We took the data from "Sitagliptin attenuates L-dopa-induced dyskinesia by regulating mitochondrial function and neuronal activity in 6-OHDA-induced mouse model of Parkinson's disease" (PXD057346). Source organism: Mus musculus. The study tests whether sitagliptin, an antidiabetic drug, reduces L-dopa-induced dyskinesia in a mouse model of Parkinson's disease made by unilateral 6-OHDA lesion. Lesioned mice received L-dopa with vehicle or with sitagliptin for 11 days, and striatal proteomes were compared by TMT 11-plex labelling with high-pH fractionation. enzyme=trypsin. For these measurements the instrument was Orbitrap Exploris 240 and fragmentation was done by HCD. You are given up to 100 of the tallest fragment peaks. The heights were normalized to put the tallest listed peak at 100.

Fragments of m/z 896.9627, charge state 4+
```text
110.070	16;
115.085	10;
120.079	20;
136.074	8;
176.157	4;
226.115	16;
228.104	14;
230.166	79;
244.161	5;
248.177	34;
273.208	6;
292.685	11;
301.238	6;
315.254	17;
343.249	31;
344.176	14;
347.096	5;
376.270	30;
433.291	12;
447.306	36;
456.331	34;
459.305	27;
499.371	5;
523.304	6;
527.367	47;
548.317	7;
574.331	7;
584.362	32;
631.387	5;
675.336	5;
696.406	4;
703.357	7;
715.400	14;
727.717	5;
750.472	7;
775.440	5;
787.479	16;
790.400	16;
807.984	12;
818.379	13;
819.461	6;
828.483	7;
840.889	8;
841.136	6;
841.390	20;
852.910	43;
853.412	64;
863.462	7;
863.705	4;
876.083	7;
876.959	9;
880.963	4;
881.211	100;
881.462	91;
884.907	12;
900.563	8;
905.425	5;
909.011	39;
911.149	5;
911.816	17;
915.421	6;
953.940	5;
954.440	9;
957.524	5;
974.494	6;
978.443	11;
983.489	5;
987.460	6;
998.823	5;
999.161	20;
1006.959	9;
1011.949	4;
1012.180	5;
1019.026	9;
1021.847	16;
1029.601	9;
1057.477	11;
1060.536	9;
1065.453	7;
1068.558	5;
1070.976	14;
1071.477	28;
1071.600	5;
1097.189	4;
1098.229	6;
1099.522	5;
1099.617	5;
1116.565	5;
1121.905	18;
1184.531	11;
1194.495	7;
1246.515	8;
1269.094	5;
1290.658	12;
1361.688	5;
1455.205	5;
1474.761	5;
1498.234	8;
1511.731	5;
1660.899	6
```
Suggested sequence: (tmt)-ILAPYLEIK(tmt)DSDIRQIEC(cam)DSEDM(ox)K(tmt)
Confidence in the match: near certain, 99%
Intensity explained: 39%
Bond coverage: 13 of 23
Protein: THO complex subunit 1 (Thoc1, Q8R3N6)
Protein's organism: Mus musculus
Order taken from the database: P4-Y5, I8-K9, S11-D12, I13-E17, C18-D19, S20-D22
Peak identities: 136.074 [Y immonium], 230.166 [tag ion], 315.254 [a1], 343.249 [b1], 376.270 [y1], 456.331 [b2], 459.305 [y2-CH4SO], 499.371 [a3], 523.304 [y2], 527.367 [b3], 574.331 [y3-CH4SO], 675.336 [int. K(tmt)DSD], 750.472 [b9++], 787.479 [b5], 790.400 [y5-CH4SO], 807.984 [b10++], 819.461 [b17+++], 852.910 [y12-CH4SO++], 853.412 [y12-CH4SO++ iso1], 880.963 [p-CH4SO++++], 884.907 [y12++], 900.563 [b6], 905.425 [y6-CH4SO], 909.011 [b12++], 911.149 [b19+++], 1029.601 [b7], 1065.453 [y7-CH4SO], 1194.495 [y8-CH4SO]